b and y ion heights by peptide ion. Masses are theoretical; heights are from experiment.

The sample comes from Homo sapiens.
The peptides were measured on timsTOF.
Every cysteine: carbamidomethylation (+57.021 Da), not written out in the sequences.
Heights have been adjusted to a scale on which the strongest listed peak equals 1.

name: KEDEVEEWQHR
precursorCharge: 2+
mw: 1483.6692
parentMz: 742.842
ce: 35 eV
data:
  373.172: 0.636  # b3
  440.236: 0.735  # y3
  601.283: 0.841  # b5
  626.316: 0.424  # y4
  755.358: 0.682  # y5
  859.368: 1.000  # b7
  884.401: 0.568  # y6
  983.469: 0.606  # y7
  1045.447: 0.394  # b8
  1112.512: 0.477  # y8
  1227.539: 0.856  # y9
  1310.565: 0.371  # b10
  1356.582: 0.417  # y10

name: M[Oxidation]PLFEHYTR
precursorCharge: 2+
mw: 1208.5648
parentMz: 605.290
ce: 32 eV
data:
  245.095: 0.211  # b2
  276.167: 0.462  # y2
  358.180: 0.794  # b3
  439.230: 0.208  # y3
  505.248: 0.251  # b4
  576.289: 0.335  # y4
  634.291: 0.151  # b5
  705.331: 0.610  # y5
  771.349: 0.214  # b6
  852.400: 1.000  # y6
  965.484: 0.145  # y7
  1035.460: 0.121  # b8
  1062.537: 0.208  # y8

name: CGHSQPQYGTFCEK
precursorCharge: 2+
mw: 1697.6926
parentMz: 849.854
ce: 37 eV
data:
  276.155: 0.759  # y2
  570.209: 0.968  # b5
  741.324: 1.000  # y6
  904.387: 0.196  # y7
  1129.498: 0.260  # y9

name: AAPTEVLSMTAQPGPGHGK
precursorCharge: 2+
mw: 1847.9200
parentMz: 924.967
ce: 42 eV
data:
  552.289: 0.577  # y6
  569.293: 1.000  # b6
  649.342: 0.876  # y7
  682.377: 0.928  # b7
  769.409: 0.423  # b8
  777.400: 0.794  # y8
  848.437: 0.289  # y9
  900.450: 0.701  # b9
  1167.557: 0.536  # y12
  1200.593: 0.546  # b12
  1280.642: 0.619  # y13

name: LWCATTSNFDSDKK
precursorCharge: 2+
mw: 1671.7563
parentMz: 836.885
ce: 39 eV
data:
  275.208: 0.846  # y2
  300.171: 1.000  # b2
  460.201: 0.808  # b3
  477.267: 0.279  # y4
  531.238: 0.414  # b4
  592.294: 0.423  # y5
  632.286: 0.596  # b5
  733.334: 0.519  # b6
  739.362: 0.519  # y6
  853.405: 0.519  # y7
  940.437: 0.442  # y8
  1041.485: 0.289  # y9
  1142.532: 0.269  # y10
  1213.570: 0.490  # y11
  1373.600: 0.846  # y12

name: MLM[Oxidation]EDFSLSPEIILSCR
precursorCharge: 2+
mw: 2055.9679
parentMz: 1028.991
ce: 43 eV
data:
  335.150: 0.385  # y2
  392.167: 0.644  # b3
  422.182: 1.000  # y3
  535.266: 0.481  # y4
  636.237: 0.567  # b5
  648.350: 0.289  # y5
  783.305: 0.750  # b6
  870.337: 0.586  # b7
  987.529: 0.404  # y8
  1070.453: 0.539  # b9
  1074.561: 0.846  # y9
  1187.645: 0.596  # y10
  1665.815: 0.423  # y14

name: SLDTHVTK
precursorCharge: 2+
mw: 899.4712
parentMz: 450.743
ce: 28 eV
data:
  201.123: 0.183  # b2
  248.160: 0.298  # y2
  347.229: 0.384  # y3
  484.288: 0.236  # y4
  554.257: 0.499  # b5
  585.336: 0.682  # y5
  653.325: 0.251  # b6
  700.362: 1.000  # y6
  754.373: 0.173  # b7
  813.446: 0.168  # y7

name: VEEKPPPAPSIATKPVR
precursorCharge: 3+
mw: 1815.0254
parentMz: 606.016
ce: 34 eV
data:
  340.684: 0.528  # b6 2+
  371.240: 0.472  # y3
  436.272: 0.641  # y8 2+
  484.798: 0.667  # y9 2+
  499.335: 0.297  # y4
  568.843: 0.641  # y11 2+
  583.309: 0.241  # b5
  600.383: 0.374  # y5
  608.832: 0.149  # b12 2+
  617.369: 0.954  # y12 2+
  665.896: 1.000  # y13 2+
  671.420: 0.502  # y6
  680.361: 0.200  # b6
  848.451: 0.492  # b8
  858.986: 0.318  # y16 2+
  871.536: 0.256  # y8
  968.589: 0.713  # y9
  1032.536: 0.236  # b10
  1136.679: 0.451  # y11
  1233.731: 0.261  # y12
  1330.784: 0.195  # y13

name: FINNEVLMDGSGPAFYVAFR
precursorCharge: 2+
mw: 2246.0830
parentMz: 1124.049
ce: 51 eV
data:
  375.203: 0.540  # b3
  618.288: 0.698  # b5
  717.357: 0.397  # b6
  830.441: 1.000  # b7
  1417.657: 0.333  # y13
  1530.741: 0.397  # y14